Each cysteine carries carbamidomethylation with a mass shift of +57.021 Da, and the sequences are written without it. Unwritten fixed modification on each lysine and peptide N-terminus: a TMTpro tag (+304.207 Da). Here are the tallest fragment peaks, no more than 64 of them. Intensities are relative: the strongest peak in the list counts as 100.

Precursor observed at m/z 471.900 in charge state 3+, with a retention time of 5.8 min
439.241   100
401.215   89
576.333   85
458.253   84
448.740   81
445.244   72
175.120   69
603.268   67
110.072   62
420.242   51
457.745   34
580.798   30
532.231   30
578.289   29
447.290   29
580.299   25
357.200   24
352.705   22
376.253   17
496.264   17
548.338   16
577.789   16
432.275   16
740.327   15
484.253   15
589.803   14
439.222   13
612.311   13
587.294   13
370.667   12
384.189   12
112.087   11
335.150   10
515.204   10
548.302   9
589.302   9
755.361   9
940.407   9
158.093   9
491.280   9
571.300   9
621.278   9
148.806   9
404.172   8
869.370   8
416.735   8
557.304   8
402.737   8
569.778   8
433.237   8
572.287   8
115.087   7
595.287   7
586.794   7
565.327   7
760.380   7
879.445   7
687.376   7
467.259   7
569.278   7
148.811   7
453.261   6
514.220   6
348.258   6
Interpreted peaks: 112.087 = Imm-R-NH3, 158.093 = y1-NH3, 175.120 = y1, 352.705 = b4²⁺, 384.189 = y3-NH3, 401.215 = y3, 416.735 = b5²⁺, 420.242 = b1, 439.241 = precursor-H3PO4³⁺, 448.740 = y8-H3PO4²⁺, 458.253 = b6-H3PO4²⁺, 484.253 = y4-H3PO4, 491.280 = b2, 548.302 = b3, 571.300 = b8-H3PO4²⁺, 612.311 = y5-H3PO4, 687.376 = b4-NH3
Sequence: DAGRQT[Phospho]PER
Assignment confidence: firm
Monoisotopic mass: 1412.6734 Da
Bonds covered: 7 of 8
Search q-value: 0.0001
Organism: Mus musculus
Neutral mass: 1412.678 Da
Residues the ladder does not order: P7-E8

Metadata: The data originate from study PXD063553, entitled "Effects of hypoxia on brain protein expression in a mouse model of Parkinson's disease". The sample material stems from Mus musculus. Peptides were generated by digestion with trypsin. Peptide fragmentation: HCD.